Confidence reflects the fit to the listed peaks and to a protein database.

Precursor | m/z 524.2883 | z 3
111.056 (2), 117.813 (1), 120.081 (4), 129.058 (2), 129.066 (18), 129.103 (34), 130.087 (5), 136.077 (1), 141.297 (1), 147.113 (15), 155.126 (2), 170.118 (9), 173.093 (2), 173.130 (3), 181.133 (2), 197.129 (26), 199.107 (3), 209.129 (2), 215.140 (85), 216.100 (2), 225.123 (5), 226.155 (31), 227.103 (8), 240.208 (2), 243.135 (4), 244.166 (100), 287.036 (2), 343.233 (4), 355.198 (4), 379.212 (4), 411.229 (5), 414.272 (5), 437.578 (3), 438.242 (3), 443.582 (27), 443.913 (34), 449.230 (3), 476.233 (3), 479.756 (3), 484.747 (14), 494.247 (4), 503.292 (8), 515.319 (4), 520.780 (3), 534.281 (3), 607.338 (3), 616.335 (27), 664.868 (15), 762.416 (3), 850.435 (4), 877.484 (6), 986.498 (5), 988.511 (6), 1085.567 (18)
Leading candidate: EIPPEKFNTTAVPK
Reliability: 0.99
Alternatives: nothing close
Modified residues: none | Molecular formula: C72H115N17O22 | Monoisotopic mass: 1569.8403 Da | Precursor error: +1.8 ppm | Cleavages seen: 9 of 13 | Protein: Myozenin-2 (MYOZ2, Q9NPC6) | Residues: 133-146 | Organism: Homo sapiens | Precursor neutral mass: 1569.843 Da | Order not shown by the fragments: E1-I2, P4-E5, F7-T9
Assignments:
ion	m/z
immonium F	120.081
y1-H2O	129.103
y1-NH3	130.087
y1	147.113
int. TA	173.093
int. VP	197.129
int. PE-CO	199.107
a2	215.140
int. NT	216.100
b2-H2O	225.123
y2-H2O	226.155
int. PE	227.103
b2	243.135
y2	244.166
y3	343.233
int. PEK	355.198
y11+++	411.229
y4	414.272
y12+++	443.582
y12+++ isotope	443.913
y9++	503.292
y5	515.319
y11-H2O++	607.338
y11++	616.335
y12++	664.868
y8	877.484

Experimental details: The sample was obtained from Homo sapiens. Protein cleavage by trypsin. The data were collected using HCD fragmentation.